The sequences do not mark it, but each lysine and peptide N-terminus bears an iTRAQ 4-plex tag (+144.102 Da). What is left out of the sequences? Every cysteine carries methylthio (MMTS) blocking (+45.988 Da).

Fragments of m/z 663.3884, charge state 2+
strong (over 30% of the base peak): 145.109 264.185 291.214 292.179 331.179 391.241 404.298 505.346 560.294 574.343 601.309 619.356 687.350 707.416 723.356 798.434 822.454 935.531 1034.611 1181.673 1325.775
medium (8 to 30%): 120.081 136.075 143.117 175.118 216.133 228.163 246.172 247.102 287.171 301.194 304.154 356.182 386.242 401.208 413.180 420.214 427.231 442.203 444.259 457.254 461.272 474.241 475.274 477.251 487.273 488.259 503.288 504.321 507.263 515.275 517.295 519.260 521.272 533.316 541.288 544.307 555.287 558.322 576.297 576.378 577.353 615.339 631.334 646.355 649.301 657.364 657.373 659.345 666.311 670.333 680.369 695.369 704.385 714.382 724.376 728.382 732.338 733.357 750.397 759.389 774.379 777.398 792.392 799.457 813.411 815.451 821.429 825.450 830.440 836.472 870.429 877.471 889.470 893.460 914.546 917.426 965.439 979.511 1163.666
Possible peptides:
#1 FVIDMATLK (0.99)
PTMs: only the fixed ones
Error: -3.5 ppm
Matched intensity: 34%
Bonds covered: 8 of 8
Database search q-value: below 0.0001
Residues the ladder does not order: none
Fragment matches: 291.214 y1 | 404.298 y2 | 505.346 y3 | 576.378 y4 | 707.416 y5 | 822.454 y6 | 935.531 y7 | 1034.611 y8 | 292.179 b1 | 391.241 b2 | 504.321 b3 | 619.356 b4 | 750.397 b5 | 821.429 b6 | 264.185 a1 | 1325.775 parent | 120.081 imm. F | 145.109 tag ion

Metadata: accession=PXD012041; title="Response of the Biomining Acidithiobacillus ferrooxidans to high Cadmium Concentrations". The analysed material came from Acidithiobacillus ferrooxidans ATCC 53993. Cleavage enzyme: trypsin. Note that the instrument was TripleTOF 5600.